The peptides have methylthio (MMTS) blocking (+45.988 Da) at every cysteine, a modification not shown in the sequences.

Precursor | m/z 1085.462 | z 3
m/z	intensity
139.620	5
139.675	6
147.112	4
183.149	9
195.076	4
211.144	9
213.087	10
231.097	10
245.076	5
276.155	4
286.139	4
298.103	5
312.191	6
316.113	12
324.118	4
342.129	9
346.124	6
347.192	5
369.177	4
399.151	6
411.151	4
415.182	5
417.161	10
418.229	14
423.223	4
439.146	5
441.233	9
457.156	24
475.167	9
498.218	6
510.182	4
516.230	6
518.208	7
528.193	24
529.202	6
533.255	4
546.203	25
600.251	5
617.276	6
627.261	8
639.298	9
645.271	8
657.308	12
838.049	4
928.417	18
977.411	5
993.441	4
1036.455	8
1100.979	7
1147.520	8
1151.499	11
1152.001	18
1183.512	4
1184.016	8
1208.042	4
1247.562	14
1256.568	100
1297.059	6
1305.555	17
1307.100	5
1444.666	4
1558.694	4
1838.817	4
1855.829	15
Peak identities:
y23-H3PO4^2: 1256.568
b5: 546.203
b5-H2O: 528.193
b4-H2O: 457.156
y21-H3PO4^2 13C: 1152.001
y17-H3PO4^2: 928.417
y23^2: 1305.555
y17-H3PO4: 1855.829
y4: 418.229
internal EDA: 316.113
internal PLTESE: 657.308
y21-H3PO4^2: 1151.499
internal TEDA: 417.161
b2-H2O: 213.087
b2: 231.097
b3-H2O: 342.129
internal PL: 211.144
internal PL-CO: 183.149
b4: 475.167
internal PLTE: 441.233
b6-H2O: 627.261
b6: 645.271
y19-H3PO4^2: 1036.455
y10: 1147.520
y20-H3PO4^2: 1100.979
a5: 518.208
internal PLT: 312.191
internal TED: 346.124
y5-NH3: 516.230
a6: 617.276
y3: 347.192
internal ED: 245.076
y17^2: 977.411
internal EDA-H2O: 298.103
internal EDAV: 415.182
y1: 147.112
internal DAV: 286.139
y2: 276.155
y5: 533.255
y14-H3PO4: 1558.694
y13-H3PO4: 1444.666
y22-H3PO4^2: 1208.042
Candidate: ETEDAVPLTESEPEANLS(+79.97)DRAEEEDAAEK - highly likely, 90%
Mods: phosphorylation on S18
Calculated mass: 3253.3671 Da
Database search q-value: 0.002
From protein: 3'-phosphate/5'-hydroxy nucleic acid ligase (AXG93_93s1330, A0A176WT43)
Location: 679-707
Protein's organism: Marchantia polymorpha
Order not shown by the fragments: E1-T2, E3-D4, P7-E12, P13-D19, R20-E24

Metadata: The sample derives from Marchantia polymorpha. Enzyme: trypsin. MS/MS on Orbitrap Exploris 480, fragmentation by HCD.